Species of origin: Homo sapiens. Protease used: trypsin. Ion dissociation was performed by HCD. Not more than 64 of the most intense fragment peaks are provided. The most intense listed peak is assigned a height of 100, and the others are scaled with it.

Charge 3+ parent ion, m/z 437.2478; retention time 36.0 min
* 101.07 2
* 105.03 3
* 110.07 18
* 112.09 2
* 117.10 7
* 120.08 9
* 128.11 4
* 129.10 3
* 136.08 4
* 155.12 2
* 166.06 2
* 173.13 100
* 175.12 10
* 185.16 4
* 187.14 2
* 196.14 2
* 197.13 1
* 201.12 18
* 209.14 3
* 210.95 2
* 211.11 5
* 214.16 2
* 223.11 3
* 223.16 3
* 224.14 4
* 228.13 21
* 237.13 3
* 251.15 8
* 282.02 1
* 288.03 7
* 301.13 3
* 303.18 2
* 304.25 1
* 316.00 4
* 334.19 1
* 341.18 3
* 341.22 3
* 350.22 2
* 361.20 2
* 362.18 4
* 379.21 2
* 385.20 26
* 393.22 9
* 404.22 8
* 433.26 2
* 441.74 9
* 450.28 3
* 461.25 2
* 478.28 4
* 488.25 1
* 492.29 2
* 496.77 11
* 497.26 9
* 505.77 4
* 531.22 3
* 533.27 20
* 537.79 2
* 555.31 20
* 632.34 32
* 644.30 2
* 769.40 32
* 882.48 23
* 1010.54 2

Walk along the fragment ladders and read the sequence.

In neutral form, the 3+ precursor at m/z 437.2478 has a mass of 1308.722 Da.

y series from the C-terminal end, starting value H2O + H+ (19.018):
y1 175.12: +156.10 = R
y2 303.18: +128.06 = Q
y3 404.22: +101.04 = T
y4 533.27: +129.05 = E
y5 632.34: +99.07 = V
y6 769.40: +137.06 = H
y7 882.48: +113.08 = L/I
y8 1010.54: +128.06 = Q
MH+ minus the last y ion: 299.19 = an unresolved gap

That gives [299.19 Da]QLHVETQR; these steps do not settle the rest. L = Leu or Ile.

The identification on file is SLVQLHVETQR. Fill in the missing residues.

The gap of 299.19 is SLV, calculated 299.185.
Calculated mass 1308.715 Da; observed 1308.722 Da.

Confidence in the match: confident, 99%
Explained peaks:
m/z 175.12: y1
m/z 303.18: y2
m/z 404.22: y3
m/z 533.27: y4
m/z 632.34: y5
m/z 769.40: y6
m/z 385.20: y6²⁺
m/z 882.48: y7
m/z 441.74: y7²⁺
m/z 1010.54: y8
m/z 505.77: y8²⁺
m/z 555.31: y9²⁺
m/z 201.12: b2
m/z 496.77: y8-H2O²⁺
m/z 497.26: y8-NH3²⁺
m/z 173.13: a2
m/z 209.14: internal HV-CO
m/z 223.16: internal LH-CO
m/z 228.13: internal VQ
m/z 237.13: internal HV
m/z 251.15: internal LH
m/z 341.22: internal LVQ
m/z 350.22: internal LHV
m/z 379.21: internal QLH
m/z 478.28: internal VQLH
m/z 101.07: immonium Q
m/z 110.07: immonium H
m/z 112.09: immonium R-NH3